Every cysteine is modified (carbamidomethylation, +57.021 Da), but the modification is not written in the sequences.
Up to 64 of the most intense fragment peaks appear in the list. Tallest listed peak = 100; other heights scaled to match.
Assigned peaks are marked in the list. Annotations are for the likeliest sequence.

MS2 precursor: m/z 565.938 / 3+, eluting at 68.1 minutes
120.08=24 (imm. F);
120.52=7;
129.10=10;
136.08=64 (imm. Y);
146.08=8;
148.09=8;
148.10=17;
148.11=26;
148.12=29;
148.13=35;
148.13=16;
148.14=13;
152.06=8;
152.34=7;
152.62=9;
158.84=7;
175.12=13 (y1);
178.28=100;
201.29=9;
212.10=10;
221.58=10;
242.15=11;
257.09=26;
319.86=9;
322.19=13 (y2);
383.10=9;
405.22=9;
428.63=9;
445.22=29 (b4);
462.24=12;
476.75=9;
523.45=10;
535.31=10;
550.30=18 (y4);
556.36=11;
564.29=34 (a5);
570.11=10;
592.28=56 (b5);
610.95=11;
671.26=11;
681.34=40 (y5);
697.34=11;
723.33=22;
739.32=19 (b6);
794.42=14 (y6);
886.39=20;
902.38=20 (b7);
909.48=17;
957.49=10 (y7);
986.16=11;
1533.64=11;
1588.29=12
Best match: RSSNFM[+15.9949]YLMVEFR
Estimated confidence: very strong
Modified residues: oxidation on M6; Formula: C75H114N20O21S2; Intensity explained: 38%; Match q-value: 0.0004; Precursor neutral mass: 1694.792 Da

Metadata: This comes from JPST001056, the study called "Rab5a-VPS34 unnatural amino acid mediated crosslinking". Material from Homo sapiens was analysed. Conditions of this sample: material: SDS-PAGE gel band of crosslinked product (~126 kDa); treatment: crosslinking with Rab5a(Q79L)-GTP carrying BrCO6K at position 84; crosslinking partner: VPS34 complex II. Peptides were produced with trypsin as the protease. These spectra were measured on Orbitrap Fusion Lumos.